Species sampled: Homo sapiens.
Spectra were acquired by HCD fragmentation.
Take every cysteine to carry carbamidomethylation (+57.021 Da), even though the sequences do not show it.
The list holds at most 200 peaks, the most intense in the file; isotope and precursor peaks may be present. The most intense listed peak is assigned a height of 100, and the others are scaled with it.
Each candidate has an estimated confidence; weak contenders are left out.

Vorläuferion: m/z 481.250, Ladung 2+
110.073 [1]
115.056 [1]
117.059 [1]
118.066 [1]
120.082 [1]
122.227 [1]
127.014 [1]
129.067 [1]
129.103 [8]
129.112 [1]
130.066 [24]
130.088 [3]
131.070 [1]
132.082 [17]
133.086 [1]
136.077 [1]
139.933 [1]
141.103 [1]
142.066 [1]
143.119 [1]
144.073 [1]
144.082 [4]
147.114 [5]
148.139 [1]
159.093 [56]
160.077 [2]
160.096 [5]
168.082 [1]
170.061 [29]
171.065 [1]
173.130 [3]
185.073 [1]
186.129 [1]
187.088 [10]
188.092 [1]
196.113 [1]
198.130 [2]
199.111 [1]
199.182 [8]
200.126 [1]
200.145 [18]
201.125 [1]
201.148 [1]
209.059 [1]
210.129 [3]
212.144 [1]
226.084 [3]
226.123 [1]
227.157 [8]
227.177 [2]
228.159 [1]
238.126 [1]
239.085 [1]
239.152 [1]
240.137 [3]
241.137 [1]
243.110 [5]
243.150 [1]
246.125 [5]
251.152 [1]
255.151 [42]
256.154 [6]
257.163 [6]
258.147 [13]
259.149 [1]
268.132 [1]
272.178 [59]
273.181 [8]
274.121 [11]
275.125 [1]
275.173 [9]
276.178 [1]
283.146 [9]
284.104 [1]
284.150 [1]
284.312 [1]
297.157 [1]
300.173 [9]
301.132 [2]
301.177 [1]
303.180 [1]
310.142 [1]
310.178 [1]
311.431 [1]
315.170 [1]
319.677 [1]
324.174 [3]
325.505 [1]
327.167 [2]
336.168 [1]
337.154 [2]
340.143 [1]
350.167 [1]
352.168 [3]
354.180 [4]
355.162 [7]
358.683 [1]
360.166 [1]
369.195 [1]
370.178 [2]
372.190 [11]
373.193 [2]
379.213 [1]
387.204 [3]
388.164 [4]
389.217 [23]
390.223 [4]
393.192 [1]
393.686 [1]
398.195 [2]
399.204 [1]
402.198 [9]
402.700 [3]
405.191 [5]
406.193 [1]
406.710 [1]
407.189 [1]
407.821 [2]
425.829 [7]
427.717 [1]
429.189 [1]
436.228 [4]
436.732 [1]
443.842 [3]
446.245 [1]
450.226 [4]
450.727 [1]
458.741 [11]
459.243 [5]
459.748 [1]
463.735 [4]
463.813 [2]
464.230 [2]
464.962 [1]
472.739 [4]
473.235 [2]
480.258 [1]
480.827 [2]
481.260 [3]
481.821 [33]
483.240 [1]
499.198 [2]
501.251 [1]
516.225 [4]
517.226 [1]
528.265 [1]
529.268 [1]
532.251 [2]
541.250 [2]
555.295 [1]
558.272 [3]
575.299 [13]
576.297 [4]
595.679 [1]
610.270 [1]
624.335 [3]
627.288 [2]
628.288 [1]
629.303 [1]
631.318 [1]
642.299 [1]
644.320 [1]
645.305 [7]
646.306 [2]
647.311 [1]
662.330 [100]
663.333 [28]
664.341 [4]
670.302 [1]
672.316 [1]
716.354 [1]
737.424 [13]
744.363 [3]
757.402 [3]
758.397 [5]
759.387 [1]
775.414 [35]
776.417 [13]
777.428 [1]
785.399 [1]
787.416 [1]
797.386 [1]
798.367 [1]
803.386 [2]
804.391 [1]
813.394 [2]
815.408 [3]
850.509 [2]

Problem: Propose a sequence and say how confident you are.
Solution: WLSWNQK, probability 0.99

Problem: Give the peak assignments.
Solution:
129.103,y1-H2O
130.088,y1-NH3
147.114,y1
159.093,imm W
160.096,imm W iso1
173.130,LS-CO internal
201.125,LS internal
243.110,NQ internal
246.125,SW-CO internal
257.163,y2-H2O
258.147,y2-NH3
259.149,y2-NH3 iso1
272.178,a2
273.181,a2 iso1
274.121,SW internal
275.125,SW internal iso1
275.173,y2
276.178,y2 iso1
300.173,b2
301.132,WN internal
301.177,b2 iso1
369.195,b3-H2O
372.190,y3-NH3
373.193,y3-NH3 iso1
387.204,b3
388.164,SWN internal
389.217,y3
390.223,y3 iso1
429.189,WNQ internal
472.739,p-NH3^2
501.251,LSWN internal
516.225,SWNQ internal
517.226,SWNQ internal iso1
558.272,y4-NH3
575.299,y4
576.297,y4 iso1
644.320,y5-H2O
645.305,y5-NH3
646.306,y5-NH3 iso1
647.311,y5-NH3 iso2
662.330,y5
663.333,y5 iso1
664.341,y5 iso2
670.302,b5-NH3
757.402,y6-H2O
775.414,y6
776.417,y6 iso1
797.386,b6-H2O
798.367,b6-NH3

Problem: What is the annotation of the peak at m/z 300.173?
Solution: Identity of m/z 300.173: b2 - the first 2 residues (WL), charge 1+.

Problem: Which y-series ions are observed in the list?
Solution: y1, y2, y3, y4, y5 and y6.